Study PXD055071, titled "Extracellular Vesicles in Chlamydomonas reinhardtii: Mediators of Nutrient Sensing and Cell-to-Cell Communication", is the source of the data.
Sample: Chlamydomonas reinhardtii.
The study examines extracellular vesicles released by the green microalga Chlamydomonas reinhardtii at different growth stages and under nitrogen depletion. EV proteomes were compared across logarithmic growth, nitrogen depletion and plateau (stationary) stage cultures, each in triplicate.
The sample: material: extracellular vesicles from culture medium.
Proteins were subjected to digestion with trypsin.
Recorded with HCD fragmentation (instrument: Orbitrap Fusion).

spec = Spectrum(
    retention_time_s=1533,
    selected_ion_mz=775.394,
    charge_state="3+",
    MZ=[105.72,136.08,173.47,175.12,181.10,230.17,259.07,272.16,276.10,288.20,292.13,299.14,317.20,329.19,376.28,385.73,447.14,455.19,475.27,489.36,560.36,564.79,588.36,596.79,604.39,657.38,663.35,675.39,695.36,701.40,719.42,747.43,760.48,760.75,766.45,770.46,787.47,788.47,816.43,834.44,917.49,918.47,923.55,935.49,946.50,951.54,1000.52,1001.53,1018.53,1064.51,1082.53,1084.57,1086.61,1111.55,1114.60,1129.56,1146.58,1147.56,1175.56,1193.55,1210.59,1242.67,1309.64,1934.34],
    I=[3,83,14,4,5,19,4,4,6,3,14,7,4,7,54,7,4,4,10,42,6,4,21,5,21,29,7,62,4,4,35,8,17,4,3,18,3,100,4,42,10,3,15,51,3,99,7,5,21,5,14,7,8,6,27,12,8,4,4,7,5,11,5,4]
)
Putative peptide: (tmt)-STGISLYYQM(ox)TDDDLK(tmt)
Estimated confidence: firm, 99%
Modifications: a TMT 6/10/11-plex tag on the N-terminus, oxidation on M10 and a TMT 6/10/11-plex tag on K16
Chemical formula: C96[13C]8H164N20[15N]2O35S
Theoretical neutral mass: 2323.1659 Da
Intensity explained: 84%
Protein's organism: Chlamydomonas reinhardtii
Interpreted peaks: 136.08 -> imm Y, 230.17 -> cleaved tag, 276.10 -> internal QM(ox), 292.13 -> internal YQ, 317.20 -> b1, 376.28 -> y1, 447.14 -> internal TDDD, 475.27 -> b3, 489.36 -> y2, 560.36 -> a4, 588.36 -> b4, 596.79 -> y8-H2O^2+, 604.39 -> y3, 657.38 -> b5-H2O, 675.39 -> b5, 701.40 -> y4-H2O, 719.42 -> y4, 760.48 -> a6, 770.46 -> b6-H2O, 788.47 -> b6, 816.43 -> y5-H2O, 834.44 -> y5, 917.49 -> y6-H2O, 918.47 -> y6-NH3, 923.55 -> a7, 935.49 -> y6, 951.54 -> b7, 1018.53 -> y7-CH4SO, 1064.51 -> y7-H2O, 1082.53 -> y7, 1086.61 -> a8, 1114.60 -> b8, 1146.58 -> y8-CH4SO, 1193.55 -> y8-NH3, 1210.59 -> y8